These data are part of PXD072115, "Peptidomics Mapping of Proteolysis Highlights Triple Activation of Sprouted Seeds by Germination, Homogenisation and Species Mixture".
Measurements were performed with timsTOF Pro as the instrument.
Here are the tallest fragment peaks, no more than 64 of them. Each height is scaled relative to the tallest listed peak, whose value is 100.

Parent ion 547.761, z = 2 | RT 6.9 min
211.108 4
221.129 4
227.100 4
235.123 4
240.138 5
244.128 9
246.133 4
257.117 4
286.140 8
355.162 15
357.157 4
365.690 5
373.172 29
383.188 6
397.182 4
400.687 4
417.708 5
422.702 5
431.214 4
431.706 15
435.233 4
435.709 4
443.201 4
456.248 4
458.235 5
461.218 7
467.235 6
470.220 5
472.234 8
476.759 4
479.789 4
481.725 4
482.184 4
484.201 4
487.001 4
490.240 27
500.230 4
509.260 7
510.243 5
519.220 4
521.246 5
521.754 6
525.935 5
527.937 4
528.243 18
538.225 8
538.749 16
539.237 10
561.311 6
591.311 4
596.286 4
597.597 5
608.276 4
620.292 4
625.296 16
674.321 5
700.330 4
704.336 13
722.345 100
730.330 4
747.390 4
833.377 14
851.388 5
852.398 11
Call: DKEPPHGTVD
Conf.: 0.99
Alternative assignments: none in contention
Modifications: none | Calculated mass: 1093.5040 Da | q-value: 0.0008 | Neutral mass: 1093.507 Da | Cleavage: one end was not made by the enzyme | Residues the ladder does not order: G7-T8, V9-D10
Peak labels: 227.100 b2-NH3+, 244.128 b2+, 355.162 b3-H2O+, 373.172 b3+, 422.702 b8-H2O++, 431.706 b8++, 470.220 b4+, 472.234 b9-H2O++, 481.725 y9-NH3++, 490.240 y9++, 528.243 y5+, 538.749 precursor-H2O++, 539.237 precursor-NH3++, 625.296 y6+, 704.336 b6+, 722.345 y7+, 833.377 y8-H2O+, 851.388 y8+